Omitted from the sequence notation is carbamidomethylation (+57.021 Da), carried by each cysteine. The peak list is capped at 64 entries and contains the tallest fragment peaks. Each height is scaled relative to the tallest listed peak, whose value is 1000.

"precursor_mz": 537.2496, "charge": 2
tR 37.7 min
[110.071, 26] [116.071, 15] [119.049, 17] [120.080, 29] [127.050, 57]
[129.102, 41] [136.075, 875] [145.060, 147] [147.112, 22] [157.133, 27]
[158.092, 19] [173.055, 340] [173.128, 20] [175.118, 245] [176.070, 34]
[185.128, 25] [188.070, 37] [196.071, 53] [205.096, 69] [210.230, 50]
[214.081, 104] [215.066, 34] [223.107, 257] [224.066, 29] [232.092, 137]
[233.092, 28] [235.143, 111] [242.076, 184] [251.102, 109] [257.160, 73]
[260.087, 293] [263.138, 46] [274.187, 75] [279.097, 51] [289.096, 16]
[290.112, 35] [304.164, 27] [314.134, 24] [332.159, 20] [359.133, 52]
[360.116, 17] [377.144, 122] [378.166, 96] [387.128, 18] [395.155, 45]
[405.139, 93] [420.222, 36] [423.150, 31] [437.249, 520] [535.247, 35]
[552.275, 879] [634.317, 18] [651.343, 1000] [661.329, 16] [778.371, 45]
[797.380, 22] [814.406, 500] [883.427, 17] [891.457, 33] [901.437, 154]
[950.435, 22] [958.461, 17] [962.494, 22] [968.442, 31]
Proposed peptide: DGSYVDYVR
How sure: confident
Elemental formula: C47H68N12O17
Theoretical neutral mass: 1072.4825 Da
Intensity explained: 84%
Bond coverage: 8 of 8
Source protein: Glutamate dehydrogenase (LOC116301251, A0A6P8IH17)
Neutral mass: 1072.485 Da
Residues the ladder does not order: none
Matched peaks: imm. Y at 136.075 | a2 at 145.060 | y1-NH3 at 158.092 | b2 at 173.055 | y1 at 175.118 | internal SY-CO at 223.107 | a3 at 232.092 | internal SY-H2O at 233.092 | internal YV-CO at 235.143 | b3-H2O at 242.076 | internal SY at 251.102 | y2-NH3 at 257.160 | b3 at 260.087 | internal YV at 263.138 | y2 at 274.187 | internal DY at 279.097 | internal YVD at 378.166 | a4 at 395.155 | b4-H2O at 405.139 | y3-NH3 at 420.222 | b4 at 423.150 | y3 at 437.249 | y4-NH3 at 535.247 | y4 at 552.275 | y5-NH3 at 634.317 | y5 at 651.343 | y6-NH3 at 797.380 | y6 at 814.406 | y7-H2O at 883.427 | y7 at 901.437 | y8 at 958.461

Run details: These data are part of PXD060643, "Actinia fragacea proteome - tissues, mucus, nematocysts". Sample organism: Actinia fragacea. Conditions of this sample: material: nematocysts; extract: SDT buffer protein extract, trypsin digest. Proteins were cut into peptides with trypsin. Data were collected on Q Exactive HF.